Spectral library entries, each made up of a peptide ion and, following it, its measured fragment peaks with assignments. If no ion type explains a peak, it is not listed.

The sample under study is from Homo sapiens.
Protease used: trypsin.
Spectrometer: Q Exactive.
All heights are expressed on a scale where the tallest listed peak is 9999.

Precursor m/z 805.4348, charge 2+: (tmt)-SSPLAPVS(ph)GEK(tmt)
169.097 = 328 (internal AP)
211.144 = 393 (internal PL)
230.170 = 9999 (tag ion)
289.207 = 866 (a1)
317.202 = 2798 (b1)
376.240 = 1591 (a2)
376.276 = 3436 (y1)
386.223 = 735 (b2-18)
404.233 = 3567 (b2)
414.245 = 841 (y6-98^2)
505.319 = 348 (y2)
562.339 = 1089 (y3)
586.375 = 2059 (a4)
614.370 = 4328 (b4)
631.360 = 1788 (y4-98)
657.411 = 1650 (a5)
685.407 = 4026 (b5)
730.429 = 747 (y5-98)
756.444 = 4100 (prec-98^2)
827.480 = 8221 (y6-98)
898.518 = 1770 (y7-98)
1108.654 = 1176 (y9-98)
1195.691 = 400 (y10-98)
Assignment confidence: very high, 99%

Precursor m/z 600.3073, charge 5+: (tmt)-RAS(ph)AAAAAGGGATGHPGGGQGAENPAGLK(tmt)
110.071 = 4311 (immonium H)
141.102 = 1627 (internal PA-28)
155.081 = 598 (internal PG)
169.097 = 1163 (internal PA)
212.103 = 667 (internal NP)
226.118 = 876 (internal PAG)
230.170 = 4431 (tag ion)
263.668 = 2401 (b3-98^2)
269.124 = 640 (internal PGGG)
299.187 = 3191 (b4-98^2)
312.657 = 714 (b3^2)
334.705 = 1243 (b5-98^2)
357.738 = 1423 (y5^2)
370.223 = 1815 (b6-98^2)
376.275 = 6586 (y1)
383.694 = 3120 (b5^2)
397.182 = 842 (internal PGGGQ)
405.742 = 1922 (b7-98^2)
419.212 = 3298 (b6^2)
441.261 = 1070 (b8-98^2)
454.731 = 2489 (b7^2)
469.770 = 529 (b9-98^2)
489.359 = 1820 (y2)
490.249 = 1159 (b8^2)
498.282 = 708 (b10-98^2)
518.761 = 742 (b9^2)
526.329 = 748 (b3-98)
526.793 = 1041 (b11-98^2)
546.380 = 9999 (y3)
547.270 = 555 (b10^2)
562.309 = 698 (b12-98^2)
575.780 = 1020 (b11^2)
611.301 = 710 (b12^2)
617.417 = 4484 (y4)
641.348 = 544 (b14-98^2)
657.310 = 973 (b21^3)
709.875 = 954 (b15-98^2)
714.470 = 3537 (y5)
739.437 = 522 (b6-98)
810.476 = 570 (b7-98)
Assignment confidence: very high, 99%

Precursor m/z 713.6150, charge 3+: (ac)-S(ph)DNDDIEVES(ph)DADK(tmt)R
112.087 = 740 (immonium R-17)
158.092 = 669 (y1-17)
175.119 = 3308 (y1)
201.123 = 2257 (internal DI-28)
227.066 = 6352 (b2-98)
229.118 = 686 (internal DI)
230.077 = 512 (internal DN)
230.170 = 3361 (tag ion)
243.133 = 729 (internal IE)
266.691 = 9999 (y2^2)
341.109 = 1853 (b3-98)
345.103 = 503 (internal DND)
351.210 = 917 (y4-17^2)
359.723 = 2226 (y4^2)
408.723 = 627 (y5-17^2)
451.748 = 734 (y6-98^2)
456.135 = 1653 (b4-98)
515.350 = 621 (y2-17)
516.267 = 1207 (y7-98^2)
532.376 = 2583 (y2)
565.803 = 2700 (y8-98^2)
571.162 = 1772 (b5-98)
630.325 = 2834 (y9-98^2)
686.866 = 1512 (y10-98^2)
718.439 = 595 (y4)
744.378 = 683 (y11-98^2)
1031.528 = 1008 (y7-98)
1130.603 = 495 (y8-98)
Assignment confidence: very high, 99%